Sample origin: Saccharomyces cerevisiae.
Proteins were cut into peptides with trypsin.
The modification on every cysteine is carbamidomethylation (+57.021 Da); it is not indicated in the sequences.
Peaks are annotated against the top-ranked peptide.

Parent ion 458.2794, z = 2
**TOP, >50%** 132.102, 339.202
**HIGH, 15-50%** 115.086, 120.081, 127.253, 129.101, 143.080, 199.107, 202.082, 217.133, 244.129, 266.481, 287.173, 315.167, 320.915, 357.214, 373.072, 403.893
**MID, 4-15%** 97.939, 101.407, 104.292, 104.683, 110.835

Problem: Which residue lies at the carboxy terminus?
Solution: L/I, that is, leucine or isoleucine.

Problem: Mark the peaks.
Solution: a2 (115.086); y1 (132.102); b2 (143.080); int SN (202.082); b3 (244.129); int ISN (315.167); b4-H2O (339.202); b4 (357.214)

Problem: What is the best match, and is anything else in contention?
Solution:
* AATLISNIL, probability 0.99

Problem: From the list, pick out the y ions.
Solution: y1.

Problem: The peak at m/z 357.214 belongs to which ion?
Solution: m/z 357.214: b4, the first 4 residues (AATL), charge 1+.

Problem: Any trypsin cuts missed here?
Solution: No missed cleavages.

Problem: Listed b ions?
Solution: b2, b3 and b4.